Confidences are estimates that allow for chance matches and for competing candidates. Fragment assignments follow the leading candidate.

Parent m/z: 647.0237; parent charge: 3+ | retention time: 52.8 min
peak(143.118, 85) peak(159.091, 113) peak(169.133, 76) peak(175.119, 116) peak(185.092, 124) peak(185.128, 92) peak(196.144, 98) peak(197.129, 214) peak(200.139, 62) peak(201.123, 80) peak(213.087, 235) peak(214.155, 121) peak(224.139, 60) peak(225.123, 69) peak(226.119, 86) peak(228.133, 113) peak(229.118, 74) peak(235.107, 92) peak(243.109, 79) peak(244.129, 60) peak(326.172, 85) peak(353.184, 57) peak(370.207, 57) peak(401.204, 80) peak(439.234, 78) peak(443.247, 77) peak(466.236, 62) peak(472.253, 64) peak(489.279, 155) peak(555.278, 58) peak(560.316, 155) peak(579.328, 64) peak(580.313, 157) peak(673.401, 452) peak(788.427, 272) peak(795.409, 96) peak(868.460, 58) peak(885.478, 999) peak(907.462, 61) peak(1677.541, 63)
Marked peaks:
- 175.119: y1
- 489.279: y4
- 560.316: y5
- 673.401: y6
- 788.427: y7
- 885.478: y8
- 443.247: y8++
- 370.207: b3
- 472.253: y4-NH3
- 868.460: y8-NH3
- 224.139: b2-H2O
- 225.123: b2-NH3
- 353.184: b3-NH3
- 466.236: b4-H2O
- 579.328: b5-H2O
- 580.313: b5-NH3
- 214.155: a2
- 185.092: internal PD-CO
- 185.128: internal LA
- 200.139: internal NL-CO
- 201.123: internal DL-CO
- 213.087: internal PD
- 228.133: internal NL
- 229.118: internal DL
- 243.109: internal QN
- 244.129: internal DK
- 326.172: internal IPD
ID: QLQNLTDKIPDLASQVR (0.90)
Precursor error: -2.1 ppm | Share of listed intensity explained: 77% | Backbone bonds with an ion: 7 of 16 | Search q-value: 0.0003 | From protein: Actin cytoskeleton-regulatory complex protein PAN1 (MMYC01_210176, A0A175VQL3) | Protein positions: 712-728 | Taxon: Madurella mycetomatis | Residues the ladder does not order: Q1-Q3, N4-I9, S14-V16

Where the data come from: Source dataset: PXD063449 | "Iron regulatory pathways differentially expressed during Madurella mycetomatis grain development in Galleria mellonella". In terms of species, the sample is from Madurella mycetomatis. Conditions of this sample: strain: MM55; material: mycelia; treatment: iron limitation; time: 7 days; medium: iron-deplete yeast nitrogen base with glucose and glutamine, pH 6.5; extract: SDS lysate, FASP tryptic digest. Enzyme: trypsin. Instrument: Q Exactive; fragmentation: HCD.